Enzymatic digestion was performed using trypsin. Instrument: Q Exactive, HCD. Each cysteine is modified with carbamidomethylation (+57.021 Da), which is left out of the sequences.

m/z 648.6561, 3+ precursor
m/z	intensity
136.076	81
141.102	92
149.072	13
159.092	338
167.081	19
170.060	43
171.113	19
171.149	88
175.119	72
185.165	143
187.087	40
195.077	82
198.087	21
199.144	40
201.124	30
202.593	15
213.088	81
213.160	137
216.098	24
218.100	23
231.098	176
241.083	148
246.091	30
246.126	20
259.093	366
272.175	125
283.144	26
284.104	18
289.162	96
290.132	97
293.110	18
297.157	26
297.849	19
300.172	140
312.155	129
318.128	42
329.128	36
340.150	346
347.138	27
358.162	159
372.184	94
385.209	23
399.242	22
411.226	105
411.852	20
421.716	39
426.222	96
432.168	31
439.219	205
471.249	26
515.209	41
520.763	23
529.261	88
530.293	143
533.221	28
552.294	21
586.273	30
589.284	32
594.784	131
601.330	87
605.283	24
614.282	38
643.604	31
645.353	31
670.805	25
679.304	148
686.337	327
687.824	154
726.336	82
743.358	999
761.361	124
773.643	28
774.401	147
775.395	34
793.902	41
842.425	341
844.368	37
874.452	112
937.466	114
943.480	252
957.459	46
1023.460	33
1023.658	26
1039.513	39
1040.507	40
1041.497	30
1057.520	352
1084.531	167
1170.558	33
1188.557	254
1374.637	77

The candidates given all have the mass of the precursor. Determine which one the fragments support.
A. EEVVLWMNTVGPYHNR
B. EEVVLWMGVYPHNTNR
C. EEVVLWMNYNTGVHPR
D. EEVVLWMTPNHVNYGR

A. b and y ions matched to peaks: 19 for A, 11 for B, 12 for C and 10 for D.

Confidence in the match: 0.99
Marked peaks: y6 743.358, b2 259.093, y9 1057.520, b3-H2O 340.150, y7 842.425, W immonium 159.092, y5 686.337, y10 1188.557, y8 943.480, b4-H2O 439.219, a2 231.098, b3 358.162, y11(2+) 687.824, b2-H2O 241.083, y11-NH3(2+) 679.304, internal VL-CO 185.165, internal LW 300.172, internal VL 213.160, y10(2+) 594.784, internal LW-CO 272.175, internal WM-CO 290.132, y3 426.222, y2 289.162, y6(2+) 372.184, internal VV-CO 171.149, y9(2+) 529.261, y6-NH3 726.336, Y immonium 136.076, y11 1374.637, y1 175.119, internal WM 318.128, y13(2+) 793.902, y9-H2O iso1 1040.507, internal VV 199.144, y9-H2O 1039.513, y7(2+) 421.716, internal MNT-H2O 329.128, y10-H2O 1170.558, y4 589.284, internal WMN 432.168, y10-NH3(2+) 586.273, internal TV 201.124, internal MN 246.091, internal WMNT 533.221, internal MNT 347.138, internal NT 216.098, internal VLW 399.242, internal NT-H2O 198.087